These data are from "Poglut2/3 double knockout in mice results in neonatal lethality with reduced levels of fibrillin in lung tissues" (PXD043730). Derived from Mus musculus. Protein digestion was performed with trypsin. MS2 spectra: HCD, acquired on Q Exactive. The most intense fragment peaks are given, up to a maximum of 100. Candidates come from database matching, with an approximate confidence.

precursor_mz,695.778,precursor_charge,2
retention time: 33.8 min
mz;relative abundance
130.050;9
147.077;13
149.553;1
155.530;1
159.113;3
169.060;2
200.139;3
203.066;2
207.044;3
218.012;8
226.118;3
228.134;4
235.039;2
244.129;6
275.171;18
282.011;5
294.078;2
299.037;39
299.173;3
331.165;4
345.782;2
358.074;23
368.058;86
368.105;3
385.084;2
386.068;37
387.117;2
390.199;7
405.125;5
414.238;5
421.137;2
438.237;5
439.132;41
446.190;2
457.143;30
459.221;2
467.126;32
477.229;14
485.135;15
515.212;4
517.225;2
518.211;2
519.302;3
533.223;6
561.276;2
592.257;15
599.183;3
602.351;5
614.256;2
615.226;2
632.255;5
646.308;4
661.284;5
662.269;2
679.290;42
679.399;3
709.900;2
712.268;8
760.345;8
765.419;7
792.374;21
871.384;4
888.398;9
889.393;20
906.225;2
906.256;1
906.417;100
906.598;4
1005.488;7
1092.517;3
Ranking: {"C(+47.98)M(+15.99)SVNLSDSDKQ": "90%"}
Matched intensity: 79%; Backbone bonds with an ion: 10 of 11; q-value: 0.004; From protein: Gremlin-2 (Grem2, O88273); Protein positions: 157-168; Order taken from the database: C1-M2
Interpreted peaks:
  130.050 y1-NH3+
  147.077 y1+
  200.139 internal-NL-CO
  203.066 internal-SD
  228.134 internal-NL
  235.039 b2-CH4SO+
  244.129 internal-DK
  275.171 y2+
  299.037 b2+
  358.074 a3+
  368.058 b3-H2O+
  386.068 b3+
  390.199 y3+
  405.125 internal-SDSD
  414.238 internal-SVNL
  421.137 b4-CH4SO+
  446.190 internal-DSDK
  457.143 a4+
  459.221 y4-H2O+
  467.126 b4-H2O+
  477.229 y4+
  485.135 b4+
  592.257 y5+
  599.183 b5+
  661.284 y6-H2O+
  662.269 y6-NH3+
  679.290 y6+
  712.268 b6+
  792.374 y7+
  888.398 y8-H2O+
  889.393 y8-NH3+
  906.417 y8+
  1005.488 y9+
  1092.517 y10+